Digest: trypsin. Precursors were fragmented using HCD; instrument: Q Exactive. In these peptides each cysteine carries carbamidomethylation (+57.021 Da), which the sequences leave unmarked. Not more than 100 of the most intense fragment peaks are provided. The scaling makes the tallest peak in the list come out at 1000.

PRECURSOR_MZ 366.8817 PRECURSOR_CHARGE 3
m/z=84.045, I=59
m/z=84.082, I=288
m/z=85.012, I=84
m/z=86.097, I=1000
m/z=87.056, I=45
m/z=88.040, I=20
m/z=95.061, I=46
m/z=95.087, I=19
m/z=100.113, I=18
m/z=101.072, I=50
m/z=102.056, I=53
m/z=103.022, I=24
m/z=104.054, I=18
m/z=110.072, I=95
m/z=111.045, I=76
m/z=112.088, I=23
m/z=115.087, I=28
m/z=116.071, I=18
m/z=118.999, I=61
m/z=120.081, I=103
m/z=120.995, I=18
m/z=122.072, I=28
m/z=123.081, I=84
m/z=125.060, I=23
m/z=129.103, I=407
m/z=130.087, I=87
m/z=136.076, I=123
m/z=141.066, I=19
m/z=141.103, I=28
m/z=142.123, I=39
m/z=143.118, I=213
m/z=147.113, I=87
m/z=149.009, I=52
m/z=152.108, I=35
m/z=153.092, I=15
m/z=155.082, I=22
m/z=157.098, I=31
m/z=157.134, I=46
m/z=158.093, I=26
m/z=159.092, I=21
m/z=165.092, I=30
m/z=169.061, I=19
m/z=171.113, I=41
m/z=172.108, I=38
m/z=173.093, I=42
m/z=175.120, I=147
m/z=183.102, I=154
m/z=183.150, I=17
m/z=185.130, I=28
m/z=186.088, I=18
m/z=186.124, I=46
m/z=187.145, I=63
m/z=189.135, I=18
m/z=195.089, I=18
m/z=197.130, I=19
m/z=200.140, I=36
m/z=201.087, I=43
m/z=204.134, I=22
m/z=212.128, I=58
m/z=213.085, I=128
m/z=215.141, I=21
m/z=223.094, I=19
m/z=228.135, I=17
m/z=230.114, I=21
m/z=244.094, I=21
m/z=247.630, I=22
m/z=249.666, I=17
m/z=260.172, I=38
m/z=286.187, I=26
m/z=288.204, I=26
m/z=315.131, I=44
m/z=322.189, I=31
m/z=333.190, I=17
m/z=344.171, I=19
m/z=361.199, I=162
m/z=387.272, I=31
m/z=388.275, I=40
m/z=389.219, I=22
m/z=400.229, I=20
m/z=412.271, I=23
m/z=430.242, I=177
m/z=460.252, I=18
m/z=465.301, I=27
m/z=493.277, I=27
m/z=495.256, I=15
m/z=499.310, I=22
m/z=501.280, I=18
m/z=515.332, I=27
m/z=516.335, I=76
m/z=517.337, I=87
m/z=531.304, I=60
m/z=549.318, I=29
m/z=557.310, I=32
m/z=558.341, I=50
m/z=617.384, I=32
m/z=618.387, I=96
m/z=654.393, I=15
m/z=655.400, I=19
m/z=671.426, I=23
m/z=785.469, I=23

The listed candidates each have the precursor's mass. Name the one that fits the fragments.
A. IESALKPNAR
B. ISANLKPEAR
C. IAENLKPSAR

The answer is C.

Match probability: 99%
Ion assignments: 175.120 -> y1+ | 333.190 -> y3+ | 430.242 -> y4+ | 558.341 -> y5+ | 671.426 -> y6+ | 785.469 -> y7+ | 493.277 -> y9++ | 185.130 -> b2+ | 158.093 -> y1-NH3+ | 654.393 -> y6-NH3+ | 157.134 -> a2+ | 315.131 -> AEN internal | 84.045 -> imm E-H2O | 84.082 -> imm K-NH3 | 86.097 -> imm L/I | 87.056 -> imm N | 102.056 -> imm E | 112.088 -> imm R-NH3